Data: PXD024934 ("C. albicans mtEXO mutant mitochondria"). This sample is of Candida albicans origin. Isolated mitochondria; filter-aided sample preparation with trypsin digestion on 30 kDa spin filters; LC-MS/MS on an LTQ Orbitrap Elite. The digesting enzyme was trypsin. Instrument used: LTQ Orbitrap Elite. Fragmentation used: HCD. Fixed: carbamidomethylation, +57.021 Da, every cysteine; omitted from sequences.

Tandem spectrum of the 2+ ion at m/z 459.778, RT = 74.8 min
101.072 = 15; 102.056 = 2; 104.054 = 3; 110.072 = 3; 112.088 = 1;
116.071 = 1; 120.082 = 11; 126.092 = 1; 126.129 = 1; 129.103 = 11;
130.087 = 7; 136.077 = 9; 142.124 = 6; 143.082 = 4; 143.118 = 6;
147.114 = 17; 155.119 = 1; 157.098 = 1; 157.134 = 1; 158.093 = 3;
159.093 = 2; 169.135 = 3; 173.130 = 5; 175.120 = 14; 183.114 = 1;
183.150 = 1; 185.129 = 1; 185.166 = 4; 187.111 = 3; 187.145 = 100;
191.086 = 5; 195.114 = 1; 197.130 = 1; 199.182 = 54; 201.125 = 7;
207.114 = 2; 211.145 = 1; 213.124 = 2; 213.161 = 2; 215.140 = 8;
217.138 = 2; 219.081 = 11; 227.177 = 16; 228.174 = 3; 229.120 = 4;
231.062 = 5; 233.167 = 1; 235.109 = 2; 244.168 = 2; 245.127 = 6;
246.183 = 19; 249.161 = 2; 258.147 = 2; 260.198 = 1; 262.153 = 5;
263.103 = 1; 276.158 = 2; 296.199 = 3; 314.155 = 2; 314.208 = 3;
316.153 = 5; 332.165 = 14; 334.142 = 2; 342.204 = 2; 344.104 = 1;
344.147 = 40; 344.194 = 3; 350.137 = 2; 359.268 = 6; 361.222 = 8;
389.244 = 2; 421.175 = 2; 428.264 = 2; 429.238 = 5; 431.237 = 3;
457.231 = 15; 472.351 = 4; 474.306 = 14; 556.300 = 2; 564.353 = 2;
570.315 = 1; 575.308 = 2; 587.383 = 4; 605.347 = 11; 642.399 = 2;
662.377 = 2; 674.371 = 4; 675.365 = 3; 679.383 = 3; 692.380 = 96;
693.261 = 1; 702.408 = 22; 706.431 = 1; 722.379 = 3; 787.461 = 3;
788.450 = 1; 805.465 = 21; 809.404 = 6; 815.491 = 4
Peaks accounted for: y1 = 175.120 | y2 = 262.153 | y3 = 361.222 | y4 = 474.306 | y5 = 605.347 | y6 = 692.380 | y7 = 805.465 | b2 = 227.177 | b3 = 314.208 | y1-NH3 = 158.093 | y2-NH3 = 245.127 | y3-NH3 = 344.194 | y6-H2O = 674.371 | y7-H2O = 787.461 | b3-H2O = 296.199 | a2 = 199.182 | int(LSM-H2O) = 314.155 | int(LSM) = 332.165 | int(SMLV) = 431.237 | immonium M = 104.054 | immonium R-NH3 = 112.088
Sequences that fit:
* ILSMLVSR	0.99
Formula: C40H75N11O11S | Theoretical neutral mass: 917.5368 Da | Matched intensity: 39% | Backbone bonds with an ion: 7 of 7 | Organism: Candida albicans | Order taken from the database: none
Probably co-isolated: TLDDLIVK/2 at m/z 458.77, with y1 = 147.114 | b2 = 215.140 | y2 = 246.183 | y3 = 359.268 | y4 = 472.351 | y5 = 587.383 | y6 = 702.408 | y7 = 815.491